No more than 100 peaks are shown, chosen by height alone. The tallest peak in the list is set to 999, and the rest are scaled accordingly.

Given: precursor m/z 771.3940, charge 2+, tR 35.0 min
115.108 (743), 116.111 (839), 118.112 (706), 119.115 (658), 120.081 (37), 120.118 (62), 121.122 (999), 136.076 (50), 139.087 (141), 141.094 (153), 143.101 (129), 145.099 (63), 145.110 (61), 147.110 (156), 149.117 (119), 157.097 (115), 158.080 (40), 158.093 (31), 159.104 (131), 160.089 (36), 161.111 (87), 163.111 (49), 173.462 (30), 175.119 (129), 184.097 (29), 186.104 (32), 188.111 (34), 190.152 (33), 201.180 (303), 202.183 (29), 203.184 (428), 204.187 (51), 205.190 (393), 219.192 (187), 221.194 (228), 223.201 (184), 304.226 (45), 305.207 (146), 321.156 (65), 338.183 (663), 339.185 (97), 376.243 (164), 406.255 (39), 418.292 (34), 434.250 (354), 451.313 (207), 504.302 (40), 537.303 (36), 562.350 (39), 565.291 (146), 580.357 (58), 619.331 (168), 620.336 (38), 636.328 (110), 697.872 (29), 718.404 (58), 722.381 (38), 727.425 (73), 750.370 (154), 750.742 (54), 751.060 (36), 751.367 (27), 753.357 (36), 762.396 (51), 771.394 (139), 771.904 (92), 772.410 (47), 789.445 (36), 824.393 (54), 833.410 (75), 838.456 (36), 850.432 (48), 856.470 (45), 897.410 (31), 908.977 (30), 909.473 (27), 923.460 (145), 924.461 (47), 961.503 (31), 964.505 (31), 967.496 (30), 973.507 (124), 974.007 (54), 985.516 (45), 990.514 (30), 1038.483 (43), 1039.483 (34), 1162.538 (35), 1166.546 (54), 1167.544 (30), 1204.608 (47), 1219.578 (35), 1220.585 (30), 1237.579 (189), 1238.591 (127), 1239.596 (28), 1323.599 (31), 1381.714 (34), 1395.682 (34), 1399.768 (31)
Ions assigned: y(1) = 175.12; y(2) = 338.18; y(6) = 753.36; y(7) = 824.39; y(8) = 923.46; y(9) = 1038.48; y(10) = 1166.55; b(1) = 376.24; b(2) = 504.30; b(3) = 619.33; b(4) = 718.40; b(5) = 789.45; b(7) = 990.51; b(9) = 1204.61; y(1)-NH3 = 158.09; y(2)-NH3 = 321.16; b(7)-NH3 = 973.51; precursor-H2O 2+ = 762.40; precursor 2+ = 771.39; immonium Y = 136.08; tag reporter = 115.11; tag reporter = 116.11; tag reporter = 118.11; tag reporter = 119.12; tag reporter = 120.12; tag reporter = 121.12; y(2) 13C = 339.19; b(3) 13C = 620.34; y(8) 13C = 924.46; y(9) 13C = 1039.48; y(10) 13C = 1167.54
Best match: (itraq8)-AQDVASNVN(deam)YR
Match confidence: 99%
Alternatives: none found
Modifications: an iTRAQ 8-plex tag on the N-terminus and deamidation on N9
Molecular formula: C58[13C]7H104N19[15N]O23
Precursor mass error: -3.5 ppm

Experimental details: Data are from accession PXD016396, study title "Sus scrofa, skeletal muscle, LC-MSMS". The specimen is from Sus scrofa domesticus. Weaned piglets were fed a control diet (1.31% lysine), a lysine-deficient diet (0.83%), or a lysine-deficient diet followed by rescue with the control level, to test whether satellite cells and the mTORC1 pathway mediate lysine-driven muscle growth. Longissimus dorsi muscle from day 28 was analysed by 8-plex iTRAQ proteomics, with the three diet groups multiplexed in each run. Experimental condition: run type: fraction series; strain: Duroc x Landrace x Large White crossbred; material: longissimus dorsi skeletal muscle; multiplexed diets: control (1.31% lysine), lysine deficiency (0.83% lysine), lysine rescue, pooled reference; fraction: 8. Digestion protease: trypsin. The instrument in this experiment was Orbitrap Fusion; ions were fragmented by HCD.